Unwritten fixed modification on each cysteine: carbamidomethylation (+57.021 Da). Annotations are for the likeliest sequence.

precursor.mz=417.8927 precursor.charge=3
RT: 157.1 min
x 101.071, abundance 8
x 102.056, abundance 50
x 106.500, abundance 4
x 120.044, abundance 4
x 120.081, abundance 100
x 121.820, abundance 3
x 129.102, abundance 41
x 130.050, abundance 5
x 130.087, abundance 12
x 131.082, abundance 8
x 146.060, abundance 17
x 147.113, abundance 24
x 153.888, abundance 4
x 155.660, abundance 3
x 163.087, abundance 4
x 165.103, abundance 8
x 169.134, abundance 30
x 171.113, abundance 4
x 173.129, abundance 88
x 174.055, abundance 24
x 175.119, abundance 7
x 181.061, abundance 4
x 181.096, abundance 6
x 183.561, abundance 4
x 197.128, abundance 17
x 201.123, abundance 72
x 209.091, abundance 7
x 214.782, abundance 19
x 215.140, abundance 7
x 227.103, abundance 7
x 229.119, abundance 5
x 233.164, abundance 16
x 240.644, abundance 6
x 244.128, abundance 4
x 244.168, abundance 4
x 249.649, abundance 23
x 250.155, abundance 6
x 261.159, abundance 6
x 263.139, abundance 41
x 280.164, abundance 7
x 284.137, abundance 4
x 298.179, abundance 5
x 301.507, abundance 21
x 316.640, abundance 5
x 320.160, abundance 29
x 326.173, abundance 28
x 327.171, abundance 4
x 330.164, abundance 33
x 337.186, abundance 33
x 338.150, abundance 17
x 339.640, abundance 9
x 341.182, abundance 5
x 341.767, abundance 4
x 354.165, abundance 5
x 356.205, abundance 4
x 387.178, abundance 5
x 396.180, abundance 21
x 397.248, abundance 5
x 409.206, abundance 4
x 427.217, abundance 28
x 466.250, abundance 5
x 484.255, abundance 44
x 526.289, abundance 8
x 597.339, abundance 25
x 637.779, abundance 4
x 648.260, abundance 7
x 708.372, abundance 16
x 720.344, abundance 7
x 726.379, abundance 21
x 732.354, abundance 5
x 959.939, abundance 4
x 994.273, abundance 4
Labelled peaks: 147.113 y1 | 337.186 y2 | 484.255 y3 | 597.339 y4 | 726.379 y5 | 201.123 b2 | 330.164 b3 | 427.217 b4 | 526.289 b5 | 129.102 y1-18 | 130.087 y1-17 | 320.160 y2-17 | 708.372 y5-18 | 409.206 b4-18 | 173.129 a2 | 169.134 PV-28 internal | 197.128 PV internal | 209.091 EP-18 internal | 227.103 EP internal | 229.119 VE internal | 233.164 LF-28 internal | 261.159 LF internal | 326.173 VEP internal | 338.150 FW(+3.99) internal | 102.056 immonium E | 120.081 immonium F
Sequence: TVEPVELFW(+3.99)K
Confidence in the match: 0.90
Calculated mass: 1250.6547 Da; Cleavages seen: 8 of 9; Source protein: Methanethiol oxidase (SELENBP1, A0A8V1ABZ5); Residues: 103-112; Taxon: Gallus gallus; Stretches of unproven order: T1-V2

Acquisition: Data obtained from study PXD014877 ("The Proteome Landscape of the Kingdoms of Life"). Automated in-StageTip (PreOmics iST) lysis, reduction and alkylation at 95 °C, trypsin/LysC digestion; eukaryotic peptides fractionated into 8 high-pH reversed-phase fractions; nanoLC on uPAC micropillar columns, label-free DDA on Q Exactive HF-X. Sample details: organism: Gallus gallus; fraction: high-pH fraction 7. Protein digestion was performed with trypsin. Acquired with HCD fragmentation.